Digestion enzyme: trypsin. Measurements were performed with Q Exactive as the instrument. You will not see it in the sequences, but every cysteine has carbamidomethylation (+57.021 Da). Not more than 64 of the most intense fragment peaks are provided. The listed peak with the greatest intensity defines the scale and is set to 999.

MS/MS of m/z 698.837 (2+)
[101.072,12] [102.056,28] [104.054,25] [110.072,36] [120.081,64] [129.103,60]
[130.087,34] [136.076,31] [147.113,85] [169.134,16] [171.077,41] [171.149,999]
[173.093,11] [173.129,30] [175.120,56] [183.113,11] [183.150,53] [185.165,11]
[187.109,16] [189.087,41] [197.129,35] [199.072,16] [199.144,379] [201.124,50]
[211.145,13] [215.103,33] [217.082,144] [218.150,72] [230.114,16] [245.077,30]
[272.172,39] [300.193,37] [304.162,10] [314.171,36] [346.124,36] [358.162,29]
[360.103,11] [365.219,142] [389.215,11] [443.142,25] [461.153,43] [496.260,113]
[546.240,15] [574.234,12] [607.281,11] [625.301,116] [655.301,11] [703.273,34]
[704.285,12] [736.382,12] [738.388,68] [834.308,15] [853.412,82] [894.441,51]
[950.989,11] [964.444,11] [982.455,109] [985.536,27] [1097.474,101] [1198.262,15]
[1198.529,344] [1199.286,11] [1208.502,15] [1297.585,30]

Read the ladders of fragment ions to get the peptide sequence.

The precursor m/z of 698.837 at charge 2+ translates to a neutral mass of 1395.659 Da.

Reading from the C-terminal end, the y series starts at water plus a proton (19.018):
y1 147.113: +128.095 = K
y2 218.150: +71.037 = A
y3 365.219: +147.069 = F
y4 496.260: +131.041 = M
y5 625.301: +129.041 = E
y6 738.388: +113.087 = L/I
y7 853.412: +115.024 = D
y8 982.455: +129.043 = E
y9 1097.474: +115.019 = D
y10 1198.529: +101.055 = T
Delta (MH+ - last y): 198.14 = possibly V + V

b series, N-terminal end first, starting from the mass of a proton (1.007):
b2 199.144: +198.137 = possibly V + V
b3 300.193: +101.049 = T

What the steps support is [gap 198.137]TDEDLEMFAK; they leave the rest open. Read L as L or I.

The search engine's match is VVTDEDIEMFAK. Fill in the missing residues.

VV accounts for the 198.137 gap (calc. 198.137).
Total: 1395.659 Da calculated, 1395.659 Da from the precursor.

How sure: confident
Ions assigned: 102.06 is immonium E, 104.05 is immonium M, 120.08 is immonium F, 129.10 is y1-H2O, 130.09 is y1-NH3, 147.11 is y1, 171.15 is a2, 189.09 is TD-CO internal, 199.07 is TD-H2O internal, 199.14 is b2, 201.12 is y2-NH3, 217.08 is TD internal, 218.15 is y2, 245.08 is DE internal, 300.19 is b3, 346.12 is TDE internal, 358.16 is EDI internal, 360.10 is DED internal, 365.22 is y3, 461.15 is TDED internal, 496.26 is y4, 625.30 is y5, 738.39 is y6, 853.41 is y7, 964.44 is y8-H2O, 982.46 is y8, 1097.47 is y9, 1198.53 is y10